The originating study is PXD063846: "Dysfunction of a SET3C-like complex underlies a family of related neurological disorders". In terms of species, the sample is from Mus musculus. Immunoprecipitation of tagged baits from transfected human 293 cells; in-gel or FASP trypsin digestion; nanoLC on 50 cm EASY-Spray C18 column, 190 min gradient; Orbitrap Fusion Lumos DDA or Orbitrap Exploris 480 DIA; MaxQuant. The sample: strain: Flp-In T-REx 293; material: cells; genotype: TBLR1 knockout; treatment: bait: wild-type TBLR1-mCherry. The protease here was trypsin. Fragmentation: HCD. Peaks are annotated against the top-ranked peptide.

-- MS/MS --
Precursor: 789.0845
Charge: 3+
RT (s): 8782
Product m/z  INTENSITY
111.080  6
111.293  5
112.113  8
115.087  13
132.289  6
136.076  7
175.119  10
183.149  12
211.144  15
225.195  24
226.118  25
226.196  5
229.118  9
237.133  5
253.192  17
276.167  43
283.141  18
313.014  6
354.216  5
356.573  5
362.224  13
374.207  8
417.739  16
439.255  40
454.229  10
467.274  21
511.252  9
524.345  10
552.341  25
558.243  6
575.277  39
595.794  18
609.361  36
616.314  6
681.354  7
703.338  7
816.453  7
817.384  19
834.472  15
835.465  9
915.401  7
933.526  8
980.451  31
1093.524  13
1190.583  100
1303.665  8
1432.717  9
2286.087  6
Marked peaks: 175.119 = y1 | 276.167 = y2 | 575.277 = y5 | 703.338 = y6 | 817.384 = y7 | 980.451 = y8 | 1093.524 = y9 | 1190.583 = y10 | 595.794 = y10++ | 1303.665 = y11 | 1432.717 = y12 | 253.192 = b2 | 439.255 = b4 | 552.341 = b5 | 609.361 = b6 | 834.472 = b8 | 816.453 = b8-H2O | 112.113 = a1 | 225.195 = a2 | 524.345 = a5 | 183.149 = internal-LP-CO | 211.144 = internal-LP | 226.118 = internal-PQ | 229.118 = internal-VE | 283.141 = internal-GPQ | 374.207 = internal-PLY | 454.229 = internal-PQVE | 616.314 = internal-PLYNQ | 136.076 = immonium Y
Rank 1: [Delta:H(2)C(2)]-ILEGLGPQVELPLYNQPSDTR 0.90
Mods: an acetaldehyde adduct on the N-terminus; Monoisotopic mass: 2364.2325 Da; Precursor error: -0.4 ppm; Share of listed intensity explained: 79%; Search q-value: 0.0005; Source protein: Nuclear receptor corepressor 2 (Ncor2, Q9WU42); Measured neutral mass: 2364.232 Da; Stretches of unproven order: I1-L2, E3-G4, P7-Q8, P17-D19